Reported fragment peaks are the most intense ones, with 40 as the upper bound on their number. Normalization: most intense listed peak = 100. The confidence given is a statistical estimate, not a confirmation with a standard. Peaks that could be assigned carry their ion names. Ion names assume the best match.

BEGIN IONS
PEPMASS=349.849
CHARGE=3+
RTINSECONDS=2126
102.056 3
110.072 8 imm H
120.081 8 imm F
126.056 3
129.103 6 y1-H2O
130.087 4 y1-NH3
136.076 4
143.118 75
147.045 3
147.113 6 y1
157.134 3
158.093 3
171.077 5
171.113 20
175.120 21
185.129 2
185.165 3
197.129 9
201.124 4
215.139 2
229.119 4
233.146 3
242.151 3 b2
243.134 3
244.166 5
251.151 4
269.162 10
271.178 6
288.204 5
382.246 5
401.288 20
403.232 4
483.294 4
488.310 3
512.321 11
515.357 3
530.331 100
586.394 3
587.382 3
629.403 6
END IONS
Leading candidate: QLLDM[Oxidation]HFK, probability 0.45; or something else, probability 0.55
Observed mass: 1046.525 Da

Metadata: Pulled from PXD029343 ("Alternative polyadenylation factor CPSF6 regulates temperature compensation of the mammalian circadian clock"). The sample analysed here came from Homo sapiens. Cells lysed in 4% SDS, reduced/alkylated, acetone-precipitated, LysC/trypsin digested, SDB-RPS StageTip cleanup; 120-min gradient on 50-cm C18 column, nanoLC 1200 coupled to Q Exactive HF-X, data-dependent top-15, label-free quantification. Recorded for this sample: strain: U-2 OS; material: cells. Peptides were generated by digestion with trypsin. Acquired with HCD fragmentation.